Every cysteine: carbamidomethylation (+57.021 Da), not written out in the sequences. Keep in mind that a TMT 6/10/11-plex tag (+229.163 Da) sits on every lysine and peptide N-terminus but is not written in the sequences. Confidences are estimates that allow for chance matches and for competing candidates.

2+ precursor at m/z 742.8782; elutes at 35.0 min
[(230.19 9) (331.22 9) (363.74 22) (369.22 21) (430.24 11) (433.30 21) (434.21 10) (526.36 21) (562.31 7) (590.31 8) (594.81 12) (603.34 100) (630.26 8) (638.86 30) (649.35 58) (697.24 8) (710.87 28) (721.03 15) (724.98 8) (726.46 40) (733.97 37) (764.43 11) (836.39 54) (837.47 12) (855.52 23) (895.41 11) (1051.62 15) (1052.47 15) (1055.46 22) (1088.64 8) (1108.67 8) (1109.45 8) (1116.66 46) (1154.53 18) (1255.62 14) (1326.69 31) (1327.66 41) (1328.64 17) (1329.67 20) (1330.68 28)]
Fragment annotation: b1+ at 331.22 | b2+ at 430.24 | y2+ at 433.30 | b3+ at 590.31 | y4+ at 649.35 | parent-H2O++ at 733.97 | y5+ at 764.43 | b5+ at 836.39 | b5+ isotope at 837.47 | y6+ at 895.41 | b7+ at 1052.47 | y7+ at 1055.46 | y8+ at 1154.53
Leading candidate: TVCMDSEGK
Confidence in the match: very high
Mods: only the fixed ones | Molecular formula: C55[13C]8H107N13[15N]2O21S2 | Theoretical neutral mass: 1483.7416 Da | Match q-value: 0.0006 | Protein: Regulator of chromosome condensation (RCC1, P18754) | Position in protein: 306-314 | Taxon: Homo sapiens | Precursor neutral mass: 1483.742 Da

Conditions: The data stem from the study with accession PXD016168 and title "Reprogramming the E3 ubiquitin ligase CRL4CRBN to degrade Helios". Species: Homo sapiens. Experimental condition: run type: fraction series; strain: Jurkat; material: cells; health: T-cell acute lymphoblastic leukemia cell line; time: 4 hours; tmt channels: vehicle (DMSO) x3, ALV1 1 µM, ALV2 1 µM; fraction: 7. Proteins were proteolysed with trypsin. Fragmentation: CID; instrument: Orbitrap Fusion Lumos. Fragments were measured at unit resolution, so match them within 0.5 m/z.